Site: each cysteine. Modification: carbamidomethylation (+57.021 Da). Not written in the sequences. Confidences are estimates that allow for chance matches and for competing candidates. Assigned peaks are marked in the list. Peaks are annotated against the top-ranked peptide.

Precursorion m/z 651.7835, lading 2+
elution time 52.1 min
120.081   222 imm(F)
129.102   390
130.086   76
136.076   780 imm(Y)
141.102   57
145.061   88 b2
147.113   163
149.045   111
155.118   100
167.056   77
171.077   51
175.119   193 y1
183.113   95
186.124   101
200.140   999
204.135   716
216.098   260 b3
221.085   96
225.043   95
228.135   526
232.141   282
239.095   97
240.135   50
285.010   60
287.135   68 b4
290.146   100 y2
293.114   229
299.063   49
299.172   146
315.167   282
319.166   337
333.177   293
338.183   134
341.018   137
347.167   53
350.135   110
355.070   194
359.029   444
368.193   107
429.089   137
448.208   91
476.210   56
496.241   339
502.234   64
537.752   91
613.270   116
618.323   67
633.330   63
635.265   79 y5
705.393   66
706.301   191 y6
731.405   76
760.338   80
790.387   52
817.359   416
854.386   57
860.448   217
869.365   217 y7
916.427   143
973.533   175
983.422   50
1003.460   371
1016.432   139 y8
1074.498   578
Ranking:
1. SGAAFYATEDDR [99%]
Modified residues: none; Elemental formula: C55H79N15O22; Monoisotopic mass: 1301.5524 Da; Intensity explained: 19%; Protein: 1-phosphatidylinositol 3-phosphate 5-kinase (PIKFYVE, Q9Y2I7); Taxon: Homo sapiens
Probable second peptide in the scan: NIASVGFHEDGR/2 at m/z 651.32, with b2 228.135, y2 232.141, b3 299.172, y3 347.167, y4 476.210, y5 613.270, y6 760.338, y7 817.359, y8 916.427, y9 1003.460, y10 1074.498

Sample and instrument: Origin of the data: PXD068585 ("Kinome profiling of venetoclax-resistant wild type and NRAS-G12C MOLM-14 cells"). This one is from Homo sapiens. The digesting enzyme was trypsin. Precursors were fragmented using HCD; instrument: Q Exactive HF.